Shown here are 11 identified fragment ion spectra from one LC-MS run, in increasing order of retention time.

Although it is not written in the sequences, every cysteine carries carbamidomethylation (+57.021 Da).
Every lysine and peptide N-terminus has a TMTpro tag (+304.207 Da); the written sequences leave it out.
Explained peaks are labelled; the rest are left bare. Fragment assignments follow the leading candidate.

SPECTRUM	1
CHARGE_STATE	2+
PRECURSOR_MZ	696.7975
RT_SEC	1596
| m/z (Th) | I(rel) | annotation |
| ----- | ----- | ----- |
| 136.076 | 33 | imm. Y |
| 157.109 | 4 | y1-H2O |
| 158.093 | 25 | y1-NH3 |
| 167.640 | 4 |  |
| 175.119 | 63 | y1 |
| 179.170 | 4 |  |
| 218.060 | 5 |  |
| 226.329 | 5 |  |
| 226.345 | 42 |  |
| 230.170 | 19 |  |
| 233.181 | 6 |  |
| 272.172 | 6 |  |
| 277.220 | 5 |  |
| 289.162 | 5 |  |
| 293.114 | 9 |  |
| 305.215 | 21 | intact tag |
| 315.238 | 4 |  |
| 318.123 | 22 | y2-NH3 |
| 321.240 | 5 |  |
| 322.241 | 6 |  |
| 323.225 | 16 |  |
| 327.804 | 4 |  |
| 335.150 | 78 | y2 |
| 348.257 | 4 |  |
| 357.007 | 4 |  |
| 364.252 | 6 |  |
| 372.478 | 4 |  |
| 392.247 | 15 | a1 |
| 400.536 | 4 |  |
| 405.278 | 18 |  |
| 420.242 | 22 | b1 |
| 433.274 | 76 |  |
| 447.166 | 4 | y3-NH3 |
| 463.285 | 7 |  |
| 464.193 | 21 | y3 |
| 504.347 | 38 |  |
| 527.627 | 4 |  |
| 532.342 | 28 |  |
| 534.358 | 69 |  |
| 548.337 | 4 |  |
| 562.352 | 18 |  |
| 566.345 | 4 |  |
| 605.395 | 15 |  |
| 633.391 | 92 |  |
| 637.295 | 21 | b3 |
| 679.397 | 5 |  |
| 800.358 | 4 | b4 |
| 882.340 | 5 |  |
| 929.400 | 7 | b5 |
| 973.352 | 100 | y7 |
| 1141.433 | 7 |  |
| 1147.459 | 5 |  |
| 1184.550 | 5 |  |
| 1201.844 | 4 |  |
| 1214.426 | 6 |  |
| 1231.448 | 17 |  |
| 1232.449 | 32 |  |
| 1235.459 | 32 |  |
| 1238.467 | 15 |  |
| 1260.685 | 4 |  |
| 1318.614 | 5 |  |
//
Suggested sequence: DGCYEECR (confidence 0.85) / something else (confidence 0.15)
Modifications: only the fixed ones
Molecular formula: C49[13C]7H86N14[15N]2O21S2
Theoretical neutral mass: 1391.5770 Da
Mass error: +2.4 ppm

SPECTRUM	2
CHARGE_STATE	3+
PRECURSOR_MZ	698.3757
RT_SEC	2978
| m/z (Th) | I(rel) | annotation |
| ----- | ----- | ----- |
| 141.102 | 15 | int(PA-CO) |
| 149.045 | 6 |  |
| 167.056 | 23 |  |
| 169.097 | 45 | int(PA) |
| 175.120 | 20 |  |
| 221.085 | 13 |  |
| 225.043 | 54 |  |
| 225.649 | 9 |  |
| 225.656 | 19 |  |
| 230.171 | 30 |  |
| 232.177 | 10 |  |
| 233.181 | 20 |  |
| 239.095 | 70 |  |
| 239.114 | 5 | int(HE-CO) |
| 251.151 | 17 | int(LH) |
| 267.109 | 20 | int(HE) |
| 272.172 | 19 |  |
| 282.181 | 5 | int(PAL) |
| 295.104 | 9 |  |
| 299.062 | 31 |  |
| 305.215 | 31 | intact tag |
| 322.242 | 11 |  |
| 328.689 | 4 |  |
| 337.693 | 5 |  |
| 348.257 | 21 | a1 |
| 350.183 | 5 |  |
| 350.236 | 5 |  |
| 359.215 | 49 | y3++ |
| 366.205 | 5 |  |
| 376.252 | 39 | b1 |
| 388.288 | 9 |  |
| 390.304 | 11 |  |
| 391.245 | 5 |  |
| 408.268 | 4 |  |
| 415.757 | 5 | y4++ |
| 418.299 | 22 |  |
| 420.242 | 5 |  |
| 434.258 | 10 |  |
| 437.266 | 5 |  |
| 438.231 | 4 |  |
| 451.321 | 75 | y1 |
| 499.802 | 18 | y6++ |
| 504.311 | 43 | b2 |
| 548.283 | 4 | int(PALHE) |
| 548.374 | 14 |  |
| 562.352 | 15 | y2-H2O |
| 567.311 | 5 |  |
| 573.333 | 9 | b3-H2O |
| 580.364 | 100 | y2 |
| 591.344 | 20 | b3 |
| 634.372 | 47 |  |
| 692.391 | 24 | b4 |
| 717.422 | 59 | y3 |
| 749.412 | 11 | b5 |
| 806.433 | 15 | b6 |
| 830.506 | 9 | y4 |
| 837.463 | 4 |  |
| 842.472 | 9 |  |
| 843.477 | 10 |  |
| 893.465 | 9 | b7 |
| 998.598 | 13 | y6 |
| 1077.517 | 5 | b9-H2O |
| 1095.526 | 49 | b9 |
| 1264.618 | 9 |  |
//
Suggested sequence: AQSTGGSSDPALHEK (confidence 0.99)
Modifications: only the fixed ones
Molecular formula: C76[13C]14H147N21[15N]4O31
Theoretical neutral mass: 2092.1046 Da
Mass error: +0.3 ppm

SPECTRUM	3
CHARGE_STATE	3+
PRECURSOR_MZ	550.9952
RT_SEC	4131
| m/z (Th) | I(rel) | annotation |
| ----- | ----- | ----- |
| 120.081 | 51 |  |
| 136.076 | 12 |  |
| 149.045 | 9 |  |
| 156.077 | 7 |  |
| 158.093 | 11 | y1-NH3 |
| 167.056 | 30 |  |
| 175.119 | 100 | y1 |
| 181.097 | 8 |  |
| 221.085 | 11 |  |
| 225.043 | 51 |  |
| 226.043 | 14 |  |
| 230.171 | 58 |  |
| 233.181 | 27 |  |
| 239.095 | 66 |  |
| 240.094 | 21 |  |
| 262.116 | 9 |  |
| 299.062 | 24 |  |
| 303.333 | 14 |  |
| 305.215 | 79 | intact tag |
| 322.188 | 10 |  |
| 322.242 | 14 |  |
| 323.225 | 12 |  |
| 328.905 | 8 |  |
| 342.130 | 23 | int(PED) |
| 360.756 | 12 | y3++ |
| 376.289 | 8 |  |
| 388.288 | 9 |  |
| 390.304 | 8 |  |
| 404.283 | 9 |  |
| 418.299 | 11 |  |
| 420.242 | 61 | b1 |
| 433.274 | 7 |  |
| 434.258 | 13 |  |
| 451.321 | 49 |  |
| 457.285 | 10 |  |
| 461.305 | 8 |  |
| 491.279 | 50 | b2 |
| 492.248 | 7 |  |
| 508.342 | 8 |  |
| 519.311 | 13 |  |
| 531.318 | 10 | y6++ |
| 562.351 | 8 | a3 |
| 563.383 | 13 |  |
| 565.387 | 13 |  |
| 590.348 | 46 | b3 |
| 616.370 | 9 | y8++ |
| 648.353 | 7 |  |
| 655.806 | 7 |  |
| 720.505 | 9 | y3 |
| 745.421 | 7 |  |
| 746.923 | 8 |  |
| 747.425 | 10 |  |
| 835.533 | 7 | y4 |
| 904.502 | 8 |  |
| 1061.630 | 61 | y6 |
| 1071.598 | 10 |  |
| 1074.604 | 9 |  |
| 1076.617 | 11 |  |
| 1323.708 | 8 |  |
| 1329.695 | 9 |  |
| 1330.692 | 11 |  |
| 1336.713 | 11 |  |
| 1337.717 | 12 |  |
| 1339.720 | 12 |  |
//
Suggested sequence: DAVPEDIKR (confidence 0.85) / something else (confidence 0.15)
Modifications: only the fixed ones
Molecular formula: C60[13C]14H125N15[15N]4O22
Theoretical neutral mass: 1649.9598 Da
Mass error: +2.4 ppm

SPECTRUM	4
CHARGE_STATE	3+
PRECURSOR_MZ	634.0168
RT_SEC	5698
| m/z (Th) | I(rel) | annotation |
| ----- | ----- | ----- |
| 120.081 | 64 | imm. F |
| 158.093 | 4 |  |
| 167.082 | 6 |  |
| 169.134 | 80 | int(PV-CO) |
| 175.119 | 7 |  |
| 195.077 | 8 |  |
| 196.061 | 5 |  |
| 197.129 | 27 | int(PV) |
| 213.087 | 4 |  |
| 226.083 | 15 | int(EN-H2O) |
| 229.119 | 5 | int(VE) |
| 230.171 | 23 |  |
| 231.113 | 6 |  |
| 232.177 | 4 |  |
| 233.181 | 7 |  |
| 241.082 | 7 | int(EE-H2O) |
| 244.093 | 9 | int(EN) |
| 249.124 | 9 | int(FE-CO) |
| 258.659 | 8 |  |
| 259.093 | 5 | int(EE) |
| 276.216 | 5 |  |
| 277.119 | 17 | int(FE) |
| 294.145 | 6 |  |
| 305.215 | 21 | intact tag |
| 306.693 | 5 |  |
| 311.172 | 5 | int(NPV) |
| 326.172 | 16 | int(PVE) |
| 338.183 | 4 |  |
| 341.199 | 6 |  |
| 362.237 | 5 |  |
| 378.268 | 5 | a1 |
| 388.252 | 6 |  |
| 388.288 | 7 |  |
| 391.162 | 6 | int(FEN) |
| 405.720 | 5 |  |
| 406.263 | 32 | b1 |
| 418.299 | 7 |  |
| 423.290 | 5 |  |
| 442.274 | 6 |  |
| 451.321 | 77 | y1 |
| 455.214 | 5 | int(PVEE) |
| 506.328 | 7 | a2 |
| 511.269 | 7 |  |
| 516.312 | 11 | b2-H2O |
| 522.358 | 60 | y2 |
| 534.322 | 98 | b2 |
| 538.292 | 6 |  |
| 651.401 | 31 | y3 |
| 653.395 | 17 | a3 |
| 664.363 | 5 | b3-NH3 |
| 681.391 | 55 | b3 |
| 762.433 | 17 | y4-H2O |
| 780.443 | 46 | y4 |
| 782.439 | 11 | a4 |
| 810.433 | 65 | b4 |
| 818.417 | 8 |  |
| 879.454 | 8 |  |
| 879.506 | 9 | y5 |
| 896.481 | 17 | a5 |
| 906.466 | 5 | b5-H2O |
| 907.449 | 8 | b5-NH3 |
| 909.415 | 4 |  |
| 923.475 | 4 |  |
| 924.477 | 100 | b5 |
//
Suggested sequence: TQFENPVEEAK (confidence 0.99)
Modifications: only the fixed ones
Molecular formula: C72[13C]14H136N16[15N]4O27
Theoretical neutral mass: 1899.0235 Da
Mass error: +2.7 ppm

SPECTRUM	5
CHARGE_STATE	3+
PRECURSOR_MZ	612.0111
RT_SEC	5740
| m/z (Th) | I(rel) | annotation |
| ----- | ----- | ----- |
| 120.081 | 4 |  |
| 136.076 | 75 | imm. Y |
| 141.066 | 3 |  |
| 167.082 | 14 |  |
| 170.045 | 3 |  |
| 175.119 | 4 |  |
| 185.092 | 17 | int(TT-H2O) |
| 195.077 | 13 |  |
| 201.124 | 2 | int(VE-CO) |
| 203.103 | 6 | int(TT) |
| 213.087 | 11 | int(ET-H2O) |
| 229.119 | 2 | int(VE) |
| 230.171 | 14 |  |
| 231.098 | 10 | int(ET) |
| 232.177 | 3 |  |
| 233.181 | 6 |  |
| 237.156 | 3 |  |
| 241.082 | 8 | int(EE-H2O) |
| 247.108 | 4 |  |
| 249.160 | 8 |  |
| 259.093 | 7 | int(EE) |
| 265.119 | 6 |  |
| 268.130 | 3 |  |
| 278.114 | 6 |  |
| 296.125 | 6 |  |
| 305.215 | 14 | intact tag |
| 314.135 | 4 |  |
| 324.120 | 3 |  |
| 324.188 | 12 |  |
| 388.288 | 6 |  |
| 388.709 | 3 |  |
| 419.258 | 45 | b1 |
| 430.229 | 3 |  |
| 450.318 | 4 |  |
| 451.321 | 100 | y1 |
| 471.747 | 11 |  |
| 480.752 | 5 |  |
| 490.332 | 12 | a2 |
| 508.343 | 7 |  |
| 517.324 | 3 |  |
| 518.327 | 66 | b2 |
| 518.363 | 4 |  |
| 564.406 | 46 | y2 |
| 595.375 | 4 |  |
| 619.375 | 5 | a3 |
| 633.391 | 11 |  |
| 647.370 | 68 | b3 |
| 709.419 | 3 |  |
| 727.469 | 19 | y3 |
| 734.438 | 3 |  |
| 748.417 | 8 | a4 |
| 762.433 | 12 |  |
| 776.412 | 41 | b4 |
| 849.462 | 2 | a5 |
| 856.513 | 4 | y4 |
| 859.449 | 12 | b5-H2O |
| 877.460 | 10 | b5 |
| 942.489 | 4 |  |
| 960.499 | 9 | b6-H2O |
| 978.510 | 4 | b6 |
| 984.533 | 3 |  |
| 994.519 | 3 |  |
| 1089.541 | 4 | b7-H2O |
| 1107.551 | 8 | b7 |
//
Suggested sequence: NVEETTEYLK (confidence 0.99)
Modifications: only the fixed ones
Molecular formula: C69[13C]14H134N14[15N]4O27
Theoretical neutral mass: 1833.0017 Da
Mass error: +5.3 ppm

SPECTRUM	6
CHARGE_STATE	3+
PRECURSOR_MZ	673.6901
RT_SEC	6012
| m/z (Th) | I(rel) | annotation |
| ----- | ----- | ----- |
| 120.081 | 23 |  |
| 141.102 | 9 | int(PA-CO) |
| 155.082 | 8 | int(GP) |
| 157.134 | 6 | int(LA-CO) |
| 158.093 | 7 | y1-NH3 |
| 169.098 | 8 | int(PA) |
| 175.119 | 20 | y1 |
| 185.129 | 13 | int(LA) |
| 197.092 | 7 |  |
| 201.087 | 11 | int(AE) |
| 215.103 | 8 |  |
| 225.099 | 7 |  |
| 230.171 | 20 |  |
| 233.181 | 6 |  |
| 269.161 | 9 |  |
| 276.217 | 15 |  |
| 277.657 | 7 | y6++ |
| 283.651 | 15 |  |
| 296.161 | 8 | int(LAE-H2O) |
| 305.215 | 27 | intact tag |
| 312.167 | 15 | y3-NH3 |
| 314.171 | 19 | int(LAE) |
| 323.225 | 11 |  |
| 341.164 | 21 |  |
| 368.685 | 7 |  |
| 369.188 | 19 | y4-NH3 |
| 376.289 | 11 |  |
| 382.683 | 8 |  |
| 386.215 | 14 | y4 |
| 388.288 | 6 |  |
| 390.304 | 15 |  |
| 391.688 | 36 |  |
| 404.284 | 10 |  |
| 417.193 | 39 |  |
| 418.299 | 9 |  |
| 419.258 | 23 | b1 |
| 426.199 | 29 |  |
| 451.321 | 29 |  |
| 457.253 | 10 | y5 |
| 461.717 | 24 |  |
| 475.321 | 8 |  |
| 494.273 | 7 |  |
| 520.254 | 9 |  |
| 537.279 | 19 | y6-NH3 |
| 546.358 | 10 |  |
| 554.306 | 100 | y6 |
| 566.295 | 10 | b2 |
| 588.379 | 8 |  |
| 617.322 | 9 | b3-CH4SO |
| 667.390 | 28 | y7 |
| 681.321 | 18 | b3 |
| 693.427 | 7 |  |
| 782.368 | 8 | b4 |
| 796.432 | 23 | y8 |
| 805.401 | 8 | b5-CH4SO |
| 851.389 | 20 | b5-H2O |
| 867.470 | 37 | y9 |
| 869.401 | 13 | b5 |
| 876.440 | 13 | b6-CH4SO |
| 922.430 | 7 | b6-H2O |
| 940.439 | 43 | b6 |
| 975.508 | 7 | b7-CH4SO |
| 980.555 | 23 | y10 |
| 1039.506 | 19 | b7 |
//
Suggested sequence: NM[Oxidation]DTSAVLAEIPAGPGR (confidence 0.99)
Modifications: oxidation on M2
Molecular formula: C79[13C]7H144N22[15N]2O29S
Theoretical neutral mass: 2018.0427 Da
Mass error: +2.8 ppm

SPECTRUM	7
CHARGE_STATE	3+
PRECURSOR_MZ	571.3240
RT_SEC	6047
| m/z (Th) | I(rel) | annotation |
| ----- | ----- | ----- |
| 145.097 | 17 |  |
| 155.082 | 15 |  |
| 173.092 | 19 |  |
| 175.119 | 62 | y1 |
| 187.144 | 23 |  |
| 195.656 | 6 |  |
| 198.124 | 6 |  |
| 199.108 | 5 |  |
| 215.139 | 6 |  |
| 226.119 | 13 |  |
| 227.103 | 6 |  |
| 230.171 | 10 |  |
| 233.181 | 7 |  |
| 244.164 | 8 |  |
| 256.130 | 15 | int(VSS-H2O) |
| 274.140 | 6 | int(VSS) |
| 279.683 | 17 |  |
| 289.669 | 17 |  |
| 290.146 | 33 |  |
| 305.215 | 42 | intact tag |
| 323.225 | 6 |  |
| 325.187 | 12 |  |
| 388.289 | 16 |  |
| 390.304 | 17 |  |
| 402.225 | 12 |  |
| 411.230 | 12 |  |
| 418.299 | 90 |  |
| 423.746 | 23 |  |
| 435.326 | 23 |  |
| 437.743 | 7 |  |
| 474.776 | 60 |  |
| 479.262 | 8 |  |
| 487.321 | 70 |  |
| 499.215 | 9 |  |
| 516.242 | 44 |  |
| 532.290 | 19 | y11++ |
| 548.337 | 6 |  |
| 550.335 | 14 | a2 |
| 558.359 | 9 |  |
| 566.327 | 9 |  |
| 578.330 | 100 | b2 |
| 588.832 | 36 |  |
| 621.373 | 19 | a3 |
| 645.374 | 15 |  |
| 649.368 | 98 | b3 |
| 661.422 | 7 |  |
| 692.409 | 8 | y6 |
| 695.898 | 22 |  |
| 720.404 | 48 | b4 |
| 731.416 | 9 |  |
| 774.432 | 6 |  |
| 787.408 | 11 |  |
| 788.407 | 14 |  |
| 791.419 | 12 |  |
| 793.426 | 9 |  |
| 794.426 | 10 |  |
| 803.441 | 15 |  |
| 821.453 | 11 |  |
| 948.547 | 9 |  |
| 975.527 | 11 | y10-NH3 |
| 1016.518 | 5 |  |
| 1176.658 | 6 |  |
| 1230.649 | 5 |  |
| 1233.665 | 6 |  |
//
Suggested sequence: WSAAGGVSSLAFVR (confidence 0.90)
Modifications: only the fixed ones
Molecular formula: C72[13C]7H123N19[15N]2O21
Theoretical neutral mass: 1710.9378 Da
Mass error: +7.2 ppm

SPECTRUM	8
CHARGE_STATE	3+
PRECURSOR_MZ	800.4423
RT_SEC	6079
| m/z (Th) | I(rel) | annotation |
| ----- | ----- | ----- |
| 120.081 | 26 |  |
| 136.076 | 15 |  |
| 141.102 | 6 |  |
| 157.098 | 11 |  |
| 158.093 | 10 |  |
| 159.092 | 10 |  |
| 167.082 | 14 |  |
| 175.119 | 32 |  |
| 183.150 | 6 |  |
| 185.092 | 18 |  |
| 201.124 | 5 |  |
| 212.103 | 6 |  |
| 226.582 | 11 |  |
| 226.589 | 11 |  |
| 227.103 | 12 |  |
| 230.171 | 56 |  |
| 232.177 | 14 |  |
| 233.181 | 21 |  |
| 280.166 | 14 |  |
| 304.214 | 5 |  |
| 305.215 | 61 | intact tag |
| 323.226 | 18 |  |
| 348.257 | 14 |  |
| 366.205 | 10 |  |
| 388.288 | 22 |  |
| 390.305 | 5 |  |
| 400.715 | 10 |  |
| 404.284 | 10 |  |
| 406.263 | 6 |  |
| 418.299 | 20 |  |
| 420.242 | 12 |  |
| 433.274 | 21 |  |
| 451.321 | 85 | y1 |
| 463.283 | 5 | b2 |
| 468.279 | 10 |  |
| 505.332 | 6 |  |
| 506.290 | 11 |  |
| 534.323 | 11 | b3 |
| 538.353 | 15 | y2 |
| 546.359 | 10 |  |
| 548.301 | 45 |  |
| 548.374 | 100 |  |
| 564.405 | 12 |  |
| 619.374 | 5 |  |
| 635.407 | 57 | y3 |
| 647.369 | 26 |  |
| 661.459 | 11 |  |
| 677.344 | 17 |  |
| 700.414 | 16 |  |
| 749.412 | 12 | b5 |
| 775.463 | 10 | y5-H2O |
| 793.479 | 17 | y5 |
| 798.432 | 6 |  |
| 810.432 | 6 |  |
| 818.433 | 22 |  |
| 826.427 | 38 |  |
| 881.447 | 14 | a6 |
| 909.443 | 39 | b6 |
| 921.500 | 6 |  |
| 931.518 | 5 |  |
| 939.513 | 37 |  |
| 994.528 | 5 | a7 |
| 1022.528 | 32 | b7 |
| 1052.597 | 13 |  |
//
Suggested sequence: GTANTCIPSISSIGTPSK (confidence 0.99)
Modifications: only the fixed ones
Molecular formula: C90[13C]14H177N23[15N]4O34S
Theoretical neutral mass: 2398.3023 Da
Mass error: +1.2 ppm

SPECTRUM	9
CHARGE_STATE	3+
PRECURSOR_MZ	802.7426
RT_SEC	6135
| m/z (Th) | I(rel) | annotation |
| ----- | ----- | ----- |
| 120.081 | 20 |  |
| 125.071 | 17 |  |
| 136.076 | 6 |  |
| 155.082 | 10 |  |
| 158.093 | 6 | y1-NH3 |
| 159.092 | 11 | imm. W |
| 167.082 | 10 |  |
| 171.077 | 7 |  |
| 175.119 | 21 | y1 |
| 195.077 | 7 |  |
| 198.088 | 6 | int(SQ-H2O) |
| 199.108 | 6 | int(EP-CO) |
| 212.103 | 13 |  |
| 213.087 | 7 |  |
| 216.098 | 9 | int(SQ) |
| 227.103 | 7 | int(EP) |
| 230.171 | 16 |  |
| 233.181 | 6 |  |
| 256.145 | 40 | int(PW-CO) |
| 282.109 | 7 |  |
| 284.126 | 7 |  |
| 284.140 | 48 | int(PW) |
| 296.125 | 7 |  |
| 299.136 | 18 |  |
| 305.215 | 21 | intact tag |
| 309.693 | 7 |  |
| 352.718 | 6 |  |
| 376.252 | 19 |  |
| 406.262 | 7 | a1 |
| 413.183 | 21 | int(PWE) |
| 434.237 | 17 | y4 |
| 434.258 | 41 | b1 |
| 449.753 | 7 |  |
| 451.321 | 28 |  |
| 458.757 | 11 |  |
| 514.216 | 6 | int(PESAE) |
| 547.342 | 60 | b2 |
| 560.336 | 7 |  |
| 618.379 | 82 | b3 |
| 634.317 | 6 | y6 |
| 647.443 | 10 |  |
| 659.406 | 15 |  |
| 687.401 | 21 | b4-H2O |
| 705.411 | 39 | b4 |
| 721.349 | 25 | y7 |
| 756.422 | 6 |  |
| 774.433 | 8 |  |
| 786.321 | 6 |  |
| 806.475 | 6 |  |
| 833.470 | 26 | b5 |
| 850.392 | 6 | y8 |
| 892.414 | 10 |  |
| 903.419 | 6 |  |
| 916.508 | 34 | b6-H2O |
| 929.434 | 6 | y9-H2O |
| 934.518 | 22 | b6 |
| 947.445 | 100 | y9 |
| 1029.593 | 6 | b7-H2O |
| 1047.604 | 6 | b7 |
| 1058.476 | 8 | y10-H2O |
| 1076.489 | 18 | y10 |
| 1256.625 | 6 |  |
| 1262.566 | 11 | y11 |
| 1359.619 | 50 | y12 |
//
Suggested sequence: ELASQTLPWEPESAETTGR (confidence 0.99)
Modifications: only the fixed ones
Molecular formula: C98[13C]7H165N25[15N]2O37
Theoretical neutral mass: 2405.2035 Da
Mass error: +1.0 ppm

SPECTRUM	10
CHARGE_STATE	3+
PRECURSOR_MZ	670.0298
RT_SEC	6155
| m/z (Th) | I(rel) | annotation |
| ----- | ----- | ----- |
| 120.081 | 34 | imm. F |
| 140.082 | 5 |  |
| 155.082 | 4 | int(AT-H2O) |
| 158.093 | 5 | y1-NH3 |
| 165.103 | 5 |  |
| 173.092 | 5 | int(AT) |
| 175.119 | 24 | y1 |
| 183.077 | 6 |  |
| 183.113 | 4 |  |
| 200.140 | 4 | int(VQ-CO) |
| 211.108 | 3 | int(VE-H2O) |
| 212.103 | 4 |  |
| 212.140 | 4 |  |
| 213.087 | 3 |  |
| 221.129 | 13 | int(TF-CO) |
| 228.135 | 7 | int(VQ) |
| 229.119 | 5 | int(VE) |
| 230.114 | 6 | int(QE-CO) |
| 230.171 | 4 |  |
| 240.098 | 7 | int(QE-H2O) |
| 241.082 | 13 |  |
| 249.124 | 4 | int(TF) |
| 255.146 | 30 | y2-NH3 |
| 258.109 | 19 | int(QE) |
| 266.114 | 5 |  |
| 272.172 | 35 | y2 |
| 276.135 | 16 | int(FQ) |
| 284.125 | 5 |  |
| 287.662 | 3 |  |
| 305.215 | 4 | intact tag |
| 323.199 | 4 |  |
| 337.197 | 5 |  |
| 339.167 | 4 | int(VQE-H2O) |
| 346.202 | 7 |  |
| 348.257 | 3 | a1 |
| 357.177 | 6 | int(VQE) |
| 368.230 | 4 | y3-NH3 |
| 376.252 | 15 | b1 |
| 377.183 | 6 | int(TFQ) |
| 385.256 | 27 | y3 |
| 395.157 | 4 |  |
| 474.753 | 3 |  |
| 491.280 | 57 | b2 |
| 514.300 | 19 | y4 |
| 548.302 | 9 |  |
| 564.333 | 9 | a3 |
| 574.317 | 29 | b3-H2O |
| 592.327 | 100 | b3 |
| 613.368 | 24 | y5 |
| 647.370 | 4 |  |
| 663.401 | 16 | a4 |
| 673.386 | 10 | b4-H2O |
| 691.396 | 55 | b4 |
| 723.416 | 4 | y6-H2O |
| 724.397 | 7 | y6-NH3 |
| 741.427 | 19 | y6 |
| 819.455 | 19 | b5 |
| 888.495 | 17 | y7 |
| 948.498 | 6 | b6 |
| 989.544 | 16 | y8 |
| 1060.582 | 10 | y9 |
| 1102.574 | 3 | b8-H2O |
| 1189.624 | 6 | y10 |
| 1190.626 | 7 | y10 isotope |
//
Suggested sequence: ADTVQEATFQVELPR (confidence 0.99)
Modifications: only the fixed ones
Molecular formula: C82[13C]7H143N21[15N]2O29
Theoretical neutral mass: 2007.0598 Da
Mass error: +3.9 ppm

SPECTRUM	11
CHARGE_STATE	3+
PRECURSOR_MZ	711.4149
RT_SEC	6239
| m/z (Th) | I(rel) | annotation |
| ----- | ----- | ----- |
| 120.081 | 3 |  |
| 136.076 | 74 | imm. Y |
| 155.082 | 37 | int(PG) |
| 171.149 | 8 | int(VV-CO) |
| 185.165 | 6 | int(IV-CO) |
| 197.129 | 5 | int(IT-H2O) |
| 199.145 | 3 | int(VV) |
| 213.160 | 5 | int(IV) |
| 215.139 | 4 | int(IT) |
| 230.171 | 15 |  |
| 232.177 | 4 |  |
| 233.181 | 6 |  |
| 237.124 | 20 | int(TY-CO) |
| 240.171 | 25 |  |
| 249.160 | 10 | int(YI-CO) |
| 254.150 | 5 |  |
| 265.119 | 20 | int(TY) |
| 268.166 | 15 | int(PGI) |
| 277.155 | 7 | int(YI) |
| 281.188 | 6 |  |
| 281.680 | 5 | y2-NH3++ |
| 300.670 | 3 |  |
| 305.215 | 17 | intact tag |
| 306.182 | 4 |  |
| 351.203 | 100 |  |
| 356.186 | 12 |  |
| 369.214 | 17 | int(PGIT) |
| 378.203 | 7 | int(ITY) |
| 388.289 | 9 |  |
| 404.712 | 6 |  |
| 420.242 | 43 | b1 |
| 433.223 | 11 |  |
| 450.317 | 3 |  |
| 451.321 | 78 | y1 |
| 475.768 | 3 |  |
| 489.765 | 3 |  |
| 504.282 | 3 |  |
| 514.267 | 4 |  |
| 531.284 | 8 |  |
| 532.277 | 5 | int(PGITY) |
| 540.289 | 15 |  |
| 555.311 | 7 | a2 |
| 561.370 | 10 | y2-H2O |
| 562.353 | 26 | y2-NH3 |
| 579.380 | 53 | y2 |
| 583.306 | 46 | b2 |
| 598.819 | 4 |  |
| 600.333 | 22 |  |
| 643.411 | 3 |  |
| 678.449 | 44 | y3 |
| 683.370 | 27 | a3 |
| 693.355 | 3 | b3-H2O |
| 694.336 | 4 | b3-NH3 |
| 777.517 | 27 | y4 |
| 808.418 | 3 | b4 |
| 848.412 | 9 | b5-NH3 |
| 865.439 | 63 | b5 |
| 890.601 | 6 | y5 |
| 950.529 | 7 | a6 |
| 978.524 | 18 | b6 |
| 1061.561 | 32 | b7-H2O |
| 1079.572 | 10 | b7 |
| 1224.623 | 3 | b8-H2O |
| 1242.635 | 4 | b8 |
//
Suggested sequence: DYQPGITYIVVQK (confidence 0.99)
Modifications: only the fixed ones
Molecular formula: C87[13C]14H160N18[15N]4O27
Theoretical neutral mass: 2131.2174 Da
Mass error: +2.5 ppm

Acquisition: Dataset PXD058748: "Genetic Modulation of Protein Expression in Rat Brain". The sample was sourced from Rattus norvegicus. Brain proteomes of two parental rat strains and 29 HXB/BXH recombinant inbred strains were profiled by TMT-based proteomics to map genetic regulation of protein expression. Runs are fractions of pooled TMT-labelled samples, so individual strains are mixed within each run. The sample: material: whole brain. Proteins were cut into peptides with trypsin. Instrument: Orbitrap Fusion, HCD.